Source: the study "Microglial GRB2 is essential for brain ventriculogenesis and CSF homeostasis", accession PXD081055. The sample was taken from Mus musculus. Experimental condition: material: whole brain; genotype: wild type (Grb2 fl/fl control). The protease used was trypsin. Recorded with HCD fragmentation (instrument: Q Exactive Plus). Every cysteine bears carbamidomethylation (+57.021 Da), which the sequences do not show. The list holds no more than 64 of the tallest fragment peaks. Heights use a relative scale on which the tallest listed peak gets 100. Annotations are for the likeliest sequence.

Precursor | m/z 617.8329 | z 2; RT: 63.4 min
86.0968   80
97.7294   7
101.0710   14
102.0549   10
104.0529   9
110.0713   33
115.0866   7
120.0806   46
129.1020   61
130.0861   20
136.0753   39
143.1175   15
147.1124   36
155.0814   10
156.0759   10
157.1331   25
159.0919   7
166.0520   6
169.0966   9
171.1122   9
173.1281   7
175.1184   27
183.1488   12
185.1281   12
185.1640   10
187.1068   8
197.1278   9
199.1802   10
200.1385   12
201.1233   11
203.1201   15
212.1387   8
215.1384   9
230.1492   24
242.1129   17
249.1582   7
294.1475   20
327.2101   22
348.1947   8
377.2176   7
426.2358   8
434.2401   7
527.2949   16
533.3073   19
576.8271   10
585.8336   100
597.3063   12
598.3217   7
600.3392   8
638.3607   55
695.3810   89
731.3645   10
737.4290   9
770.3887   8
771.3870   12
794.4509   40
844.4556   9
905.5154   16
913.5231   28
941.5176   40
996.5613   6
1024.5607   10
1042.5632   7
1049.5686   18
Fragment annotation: 147.11 (y1), 294.15 (y2), 597.31 (y5), 171.11 (b2), 327.21 (b3), 638.36 (b6), 737.43 (b7), 794.45 (b8), 941.52 (b9), 129.10 (y1-H2O), 130.09 (y1-NH3), 230.15 (y2-CH4SO), 377.22 (y3-CH4SO), 434.24 (y4-CH4SO), 533.31 (y5-CH4SO), 844.46 (y8-CH4SO), 1024.56 (b10-CH4SO), 143.12 (a2), 913.52 (a9), 585.83 (precursor-CH4SO++), 86.10 (immonium L/I), 104.05 (immonium M), 120.08 (immonium F)
Best candidate: GLRPVDVGFM[+15.9949]K
ID confidence: 99%
Competing matches: none found
Mods: oxidation on M10 | Calculated monoisotopic mass: 1233.6540 Da | Error: -2.2 ppm | Share of listed intensity explained: 54% | Bond coverage: 7 of 10 | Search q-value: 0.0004 | Neutral mass: 1233.651 Da | Residues whose order the peaks leave open: G1-L2, P4-D6